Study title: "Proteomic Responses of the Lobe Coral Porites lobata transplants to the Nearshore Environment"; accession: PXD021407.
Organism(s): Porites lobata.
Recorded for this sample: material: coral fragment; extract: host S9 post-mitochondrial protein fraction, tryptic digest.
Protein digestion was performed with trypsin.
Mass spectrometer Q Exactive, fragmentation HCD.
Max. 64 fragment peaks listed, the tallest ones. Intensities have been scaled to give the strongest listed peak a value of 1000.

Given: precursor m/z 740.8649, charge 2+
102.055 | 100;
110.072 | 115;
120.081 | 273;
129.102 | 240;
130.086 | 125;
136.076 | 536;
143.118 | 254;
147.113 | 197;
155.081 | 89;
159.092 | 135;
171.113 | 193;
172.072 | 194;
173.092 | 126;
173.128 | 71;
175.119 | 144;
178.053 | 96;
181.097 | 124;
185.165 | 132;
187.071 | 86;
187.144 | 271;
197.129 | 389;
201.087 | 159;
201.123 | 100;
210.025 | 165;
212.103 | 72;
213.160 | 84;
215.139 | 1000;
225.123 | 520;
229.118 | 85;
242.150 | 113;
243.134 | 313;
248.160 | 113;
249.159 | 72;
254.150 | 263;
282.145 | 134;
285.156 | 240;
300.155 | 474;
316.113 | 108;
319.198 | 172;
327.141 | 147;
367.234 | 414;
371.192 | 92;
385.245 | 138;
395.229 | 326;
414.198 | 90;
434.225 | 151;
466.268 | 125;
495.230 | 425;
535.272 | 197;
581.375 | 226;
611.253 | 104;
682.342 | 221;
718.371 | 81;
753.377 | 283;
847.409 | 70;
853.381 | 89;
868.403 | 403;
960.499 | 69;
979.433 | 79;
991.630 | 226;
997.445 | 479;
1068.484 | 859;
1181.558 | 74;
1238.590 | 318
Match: ELGLAEDAFTDATK (confidence 0.99)
Mods: none
Monoisotopic mass: 1479.7093 Da
Mass error: +4.0 ppm
Matched intensity: 61%
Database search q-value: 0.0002
Protein match: Cytosol aminopeptidase (PLOB_00025114, A0ABN8MU30)
Residues: 43-56
Observed mass: 1479.715 Da
Identified fragments:
  102.055 a1
  120.081 imm. F
  129.102 y1-18
  130.086 y1-17
  143.118 internal LG-28
  147.113 y1
  155.081 internal AT-18
  171.113 internal LG
  173.092 internal AT
  187.071 internal DA
  201.087 internal AE
  215.139 a2
  225.123 b2-18
  242.150 internal GLA
  243.134 b2
  248.160 y2
  282.145 b3-18
  300.155 b3
  316.113 internal AED
  319.198 y3
  371.192 internal GLAE
  395.229 b4-18
  434.225 y4
  466.268 b5-18
  535.272 y5
  682.342 y6
  753.377 y7
  868.403 y8
  979.433 y9-18
  997.445 y9
  1068.484 y10
  1181.558 y11
  1238.590 y12